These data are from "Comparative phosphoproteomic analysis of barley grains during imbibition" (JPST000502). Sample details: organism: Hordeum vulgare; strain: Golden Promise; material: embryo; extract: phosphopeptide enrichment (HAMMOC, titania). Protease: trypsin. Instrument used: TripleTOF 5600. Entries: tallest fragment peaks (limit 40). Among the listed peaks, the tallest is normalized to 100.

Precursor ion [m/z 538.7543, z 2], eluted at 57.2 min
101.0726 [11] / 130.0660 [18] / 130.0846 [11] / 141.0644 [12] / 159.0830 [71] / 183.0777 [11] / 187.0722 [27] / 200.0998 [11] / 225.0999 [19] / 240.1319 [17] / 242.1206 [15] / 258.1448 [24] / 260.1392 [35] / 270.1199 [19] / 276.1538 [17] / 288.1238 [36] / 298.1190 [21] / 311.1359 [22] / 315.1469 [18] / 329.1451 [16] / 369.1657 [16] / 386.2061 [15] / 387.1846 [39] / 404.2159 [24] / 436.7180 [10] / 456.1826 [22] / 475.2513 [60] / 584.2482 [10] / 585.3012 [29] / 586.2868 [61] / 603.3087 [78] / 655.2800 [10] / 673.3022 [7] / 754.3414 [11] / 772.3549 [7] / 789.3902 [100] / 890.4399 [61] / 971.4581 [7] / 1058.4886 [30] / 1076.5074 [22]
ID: DATWQAQEK, probability 99%
Mods: none; Bonds covered: 6 of 8; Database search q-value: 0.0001; Measured neutral mass: 1075.494 Da
Peaks accounted for: y6+ (789.3902); y5+ (603.3087); y7+ (890.4399); y5-NH3+ (586.2868); y4+ (475.2513); y3-NH3+ (387.1846); b3+ (288.1238); y5-H2O+ (585.3012); b2+ (187.0722); y2-H2O+ (258.1448); y3+ (404.2159); precursor+ (1076.5074); int(AQE-H2O) (311.1359); b4-H2O+ (456.1826); int(WQ) (315.1469); y2+ (276.1538); int(AQE) (329.1451); y3-H2O+ (386.2061); y1-NH3+ (130.0846); imm Q (101.0726); y7-H2O++ (436.7180); b5-H2O+ (584.2482); b6-H2O+ (655.2800); y6-NH3+ (772.3549); b6+ (673.3022)